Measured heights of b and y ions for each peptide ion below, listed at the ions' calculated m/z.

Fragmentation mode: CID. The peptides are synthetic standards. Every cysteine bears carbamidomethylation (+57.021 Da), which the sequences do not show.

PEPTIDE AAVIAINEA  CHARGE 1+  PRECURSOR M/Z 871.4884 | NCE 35
355.234	30	b4
426.271	290	b5
446.225	30	y4
517.262	100	y5
539.355	390	b6
630.346	140	y6
653.398	150	b7
729.414	40	y7
782.441	999	b8
800.451	20	y8

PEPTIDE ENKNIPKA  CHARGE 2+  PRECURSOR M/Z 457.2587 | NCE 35
218.150	100	y2
243.619	50	b4 2+
244.093	310	b2
315.203	999	y3
335.716	100	y6 2+
348.687	30	b6 2+
372.188	20	b3
412.735	410	b7 2+
428.287	240	y4
486.231	290	b4
599.315	809	b5
670.425	440	y6
696.367	100	b6

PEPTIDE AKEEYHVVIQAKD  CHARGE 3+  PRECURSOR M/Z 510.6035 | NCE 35
200.139	190	b2
229.616	20	b4 2+
262.140	70	y2
287.663	10	y5 2+
311.148	40	b5 2+
329.182	60	b3
333.177	80	y3
337.198	20	y6 2+
379.677	609	b6 2+
386.732	40	y7 2+
429.211	609	b7 2+
455.261	100	y8 2+
458.225	150	b4
461.235	200	y4
478.745	400	b8 2+
535.287	170	b9 2+
536.793	519	y9 2+
574.320	440	y5
599.317	330	b10 2+
601.314	170	y10 2+
621.288	140	b5
634.835	799	b11 2+
665.836	999	y11 2+
673.388	729	y6
698.883	70	b12 2+
729.883	50	y12 2+
758.347	340	b6
772.456	270	y7
857.415	40	b7
909.515	20	y8
956.484	40	b8
1069.568	80	b9

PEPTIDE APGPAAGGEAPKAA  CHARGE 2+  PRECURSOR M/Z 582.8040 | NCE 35
169.097	20	b2
226.119	390	b3
289.187	50	y3
323.171	80	b4
386.240	430	y4
394.208	120	b5
421.722	10	y10 2+
457.277	190	y5
465.246	210	b6
470.248	160	y11 2+
498.759	539	y12 2+
502.762	140	b12 2+
522.267	90	b7
538.280	549	b13 2+
547.285	759	y13 2+
643.341	120	y7
700.362	509	y8
708.331	320	b9
771.400	240	y9
779.368	999	b10
842.437	80	y10
876.421	50	b11
939.489	130	y11
996.511	290	y12
1004.516	130	b12

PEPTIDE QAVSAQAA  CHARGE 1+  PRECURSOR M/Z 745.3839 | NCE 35
289.151	77	y3
299.171	61	b3
360.188	31	y4
386.203	92	b4
447.220	246	y5
457.241	292	b5
546.288	200	y6
585.299	538	b6
656.336	999	b7

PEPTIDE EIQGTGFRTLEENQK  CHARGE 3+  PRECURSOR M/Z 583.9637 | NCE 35
243.134	21	b2
371.193	21	b3
380.695	11	y6 2+
389.214	11	y3
495.754	11	b9 2+
509.270	84	y8 2+
518.257	63	y4
529.262	32	b5
552.296	32	b10 2+
611.315	999	y10 2+
647.299	273	y5
661.839	84	y11 2+
681.338	84	b12 2+
690.349	799	y12 2+
754.379	315	y13 2+
760.384	32	y6
861.431	32	y7

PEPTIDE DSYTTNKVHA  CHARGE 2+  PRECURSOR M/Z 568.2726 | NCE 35
203.066	20	b2
227.114	160	y2
326.182	30	y3
366.130	40	b3
385.711	100	y7 2+
454.277	60	y4
455.219	30	b8 2+
467.177	430	b4
510.759	470	y9 2+
523.749	999	b9 2+
568.225	40	b5
669.368	260	y6
682.268	20	b6
770.416	330	y7
810.363	60	b7
909.431	390	b8
933.479	50	y8

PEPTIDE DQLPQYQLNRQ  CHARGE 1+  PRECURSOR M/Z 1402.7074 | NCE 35
745.352	10	b6
821.426	20	y6
986.494	10	b8
1046.538	70	y8
1159.622	90	y9
1256.638	90	b10
1287.680	999	y10

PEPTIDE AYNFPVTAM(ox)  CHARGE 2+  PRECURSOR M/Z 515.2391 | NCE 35
166.053	80	y1
235.108	20	b2
237.090	120	y2
338.138	110	y3
349.151	100	b3
437.206	40	y4
496.219	689	b4
534.259	999	y5
593.272	30	b5
681.328	40	y6
692.340	130	b6
793.388	140	b7
795.371	40	y7
864.425	80	b8

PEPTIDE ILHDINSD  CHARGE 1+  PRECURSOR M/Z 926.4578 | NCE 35
335.120	10	y3
364.234	190	b3
479.261	490	b4
563.231	30	y5
592.345	969	b5
700.290	999	y6
706.388	759	b6
793.420	709	b7
813.374	120	y7